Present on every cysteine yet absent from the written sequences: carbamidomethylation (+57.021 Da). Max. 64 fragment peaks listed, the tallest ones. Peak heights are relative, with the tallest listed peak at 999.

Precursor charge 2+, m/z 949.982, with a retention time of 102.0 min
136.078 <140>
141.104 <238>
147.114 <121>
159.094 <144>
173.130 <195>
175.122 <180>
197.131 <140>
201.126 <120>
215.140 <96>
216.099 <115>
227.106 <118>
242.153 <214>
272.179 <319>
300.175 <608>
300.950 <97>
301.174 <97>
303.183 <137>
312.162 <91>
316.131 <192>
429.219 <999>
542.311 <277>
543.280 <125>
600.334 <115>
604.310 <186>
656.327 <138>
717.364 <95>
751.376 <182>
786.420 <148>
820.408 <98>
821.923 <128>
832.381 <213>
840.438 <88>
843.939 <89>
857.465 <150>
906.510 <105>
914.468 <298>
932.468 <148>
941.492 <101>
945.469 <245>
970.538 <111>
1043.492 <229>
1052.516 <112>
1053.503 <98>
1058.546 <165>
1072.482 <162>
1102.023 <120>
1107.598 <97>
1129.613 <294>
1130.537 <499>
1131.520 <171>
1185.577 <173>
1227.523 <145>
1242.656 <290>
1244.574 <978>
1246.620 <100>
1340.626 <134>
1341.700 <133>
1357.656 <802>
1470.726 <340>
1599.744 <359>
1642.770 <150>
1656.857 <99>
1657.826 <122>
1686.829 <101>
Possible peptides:
1) IWEIINSEYFTAEQR	secure
PTMs: none
Matched intensity: 49%
Bond coverage: 10 of 14
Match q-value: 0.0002
Taxon: Homo sapiens
Peak labels:
136.078 <140> [immonium Y]
141.104 <238> [unassigned]
147.114 <121> [unassigned]
159.094 <144> [immonium W]
173.130 <195> [unassigned]
175.122 <180> [y1+]
197.131 <140> [unassigned]
201.126 <120> [unassigned]
215.140 <96> [unassigned]
216.099 <115> [unassigned]
227.106 <118> [unassigned]
242.153 <214> [unassigned]
272.179 <319> [a2+]
300.175 <608> [b2+]
300.950 <97> [unassigned]
301.174 <97> [unassigned]
303.183 <137> [y2+]
312.162 <91> [unassigned]
316.131 <192> [WE internal]
429.219 <999> [b3+]
542.311 <277> [b4+]
543.280 <125> [unassigned]
600.334 <115> [unassigned]
604.310 <186> [y5+]
656.327 <138> [unassigned]
717.364 <95> [unassigned]
751.376 <182> [y6+]
786.420 <148> [unassigned]
820.408 <98> [unassigned]
821.923 <128> [unassigned]
832.381 <213> [unassigned]
840.438 <88> [unassigned]
843.939 <89> [unassigned]
857.465 <150> [unassigned]
906.510 <105> [unassigned]
914.468 <298> [unassigned]
932.468 <148> [unassigned]
941.492 <101> [unassigned]
945.469 <245> [unassigned]
970.538 <111> [unassigned]
1043.492 <229> [y8+]
1052.516 <112> [unassigned]
1053.503 <98> [unassigned]
1058.546 <165> [unassigned]
1072.482 <162> [unassigned]
1102.023 <120> [unassigned]
1107.598 <97> [unassigned]
1129.613 <294> [unassigned]
1130.537 <499> [y9+]
1131.520 <171> [unassigned]
1185.577 <173> [unassigned]
1227.523 <145> [y10-NH3+]
1242.656 <290> [unassigned]
1244.574 <978> [y10+]
1246.620 <100> [unassigned]
1340.626 <134> [y11-NH3+]
1341.700 <133> [unassigned]
1357.656 <802> [y11+]
1470.726 <340> [y12+]
1599.744 <359> [unassigned]
1642.770 <150> [unassigned]
1656.857 <99> [unassigned]
1657.826 <122> [unassigned]
1686.829 <101> [unassigned]

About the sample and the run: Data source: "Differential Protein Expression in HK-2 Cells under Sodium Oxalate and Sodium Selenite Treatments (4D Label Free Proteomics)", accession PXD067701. Source species: Homo sapiens. The protease here was trypsin. MS/MS on Q Exactive, fragmentation by HCD.